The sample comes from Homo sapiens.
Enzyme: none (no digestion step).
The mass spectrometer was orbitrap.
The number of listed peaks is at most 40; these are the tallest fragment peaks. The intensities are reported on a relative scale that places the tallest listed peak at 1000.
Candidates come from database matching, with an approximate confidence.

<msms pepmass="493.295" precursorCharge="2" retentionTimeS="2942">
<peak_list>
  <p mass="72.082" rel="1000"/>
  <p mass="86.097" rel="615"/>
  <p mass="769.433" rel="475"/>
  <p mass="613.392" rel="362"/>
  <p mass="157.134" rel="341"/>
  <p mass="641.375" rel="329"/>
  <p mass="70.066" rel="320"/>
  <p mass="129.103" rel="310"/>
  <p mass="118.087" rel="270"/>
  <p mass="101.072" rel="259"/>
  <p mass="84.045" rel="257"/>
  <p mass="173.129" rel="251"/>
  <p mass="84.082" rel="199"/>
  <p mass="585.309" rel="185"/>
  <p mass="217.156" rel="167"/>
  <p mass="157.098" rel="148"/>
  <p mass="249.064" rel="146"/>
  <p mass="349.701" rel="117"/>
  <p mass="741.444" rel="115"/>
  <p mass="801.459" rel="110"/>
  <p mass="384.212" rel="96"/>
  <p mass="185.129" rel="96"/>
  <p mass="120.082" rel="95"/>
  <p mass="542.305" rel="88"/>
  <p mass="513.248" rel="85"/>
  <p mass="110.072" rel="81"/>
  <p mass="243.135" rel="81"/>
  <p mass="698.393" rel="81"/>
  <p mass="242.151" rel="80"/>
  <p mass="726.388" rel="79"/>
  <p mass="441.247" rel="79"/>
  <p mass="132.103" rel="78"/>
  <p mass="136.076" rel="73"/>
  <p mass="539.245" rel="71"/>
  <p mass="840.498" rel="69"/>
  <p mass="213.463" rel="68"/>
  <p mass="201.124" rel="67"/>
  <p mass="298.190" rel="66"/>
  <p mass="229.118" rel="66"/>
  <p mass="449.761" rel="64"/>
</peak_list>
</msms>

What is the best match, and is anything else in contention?
ALNRSVQVV, 99%

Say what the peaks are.
immonium V = 72.082, immonium Q-NH3 = 84.045, immonium L/I = 86.097, immonium Q = 101.072, y1 = 118.087, a2 = 157.134, b2 = 185.129, y2 = 217.156, b5 = 542.305, b6 = 641.375, a7 = 741.444, b7 = 769.433, y7 = 801.459

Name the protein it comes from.
GPN-loop GTPase 3 (GPN3, Q9UHW5), residues 29 to 37.